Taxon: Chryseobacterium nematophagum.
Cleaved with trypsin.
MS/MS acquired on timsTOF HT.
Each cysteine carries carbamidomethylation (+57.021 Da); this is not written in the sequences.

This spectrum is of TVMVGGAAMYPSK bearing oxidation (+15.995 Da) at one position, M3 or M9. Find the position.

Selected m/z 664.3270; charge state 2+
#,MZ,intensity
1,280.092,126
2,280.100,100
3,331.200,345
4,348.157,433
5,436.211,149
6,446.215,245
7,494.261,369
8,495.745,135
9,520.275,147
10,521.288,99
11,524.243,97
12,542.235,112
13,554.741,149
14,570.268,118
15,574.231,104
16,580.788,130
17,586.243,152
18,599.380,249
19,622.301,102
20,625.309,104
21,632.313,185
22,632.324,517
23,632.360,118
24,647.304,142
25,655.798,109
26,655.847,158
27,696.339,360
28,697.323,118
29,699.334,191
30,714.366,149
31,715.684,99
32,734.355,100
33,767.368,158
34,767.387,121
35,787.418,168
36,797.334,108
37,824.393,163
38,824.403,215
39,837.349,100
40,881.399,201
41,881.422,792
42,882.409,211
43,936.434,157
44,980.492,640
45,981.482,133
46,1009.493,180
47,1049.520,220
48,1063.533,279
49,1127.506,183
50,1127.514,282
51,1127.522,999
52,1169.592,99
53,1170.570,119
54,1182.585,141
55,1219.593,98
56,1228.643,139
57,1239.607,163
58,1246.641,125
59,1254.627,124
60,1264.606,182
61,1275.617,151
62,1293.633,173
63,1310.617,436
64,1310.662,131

Assigned site M3: TVM[Oxidation]VGGAAMYPSK. The site that agrees with y6 at 696.339, y9 at 881.422 and y10 at 980.492 is M3 and not M9.

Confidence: 99%
Fragment matches: y3 = 331.20, y4 = 494.26, y5 = 625.31, y6 = 696.34, y7 = 767.37, y8 = 824.39, y9 = 881.42, y10 = 980.49, y11 = 1127.52, b3 = 348.16, b7 = 632.31, prec-CH4SO^2 = 632.32, prec-NH3^2 = 655.80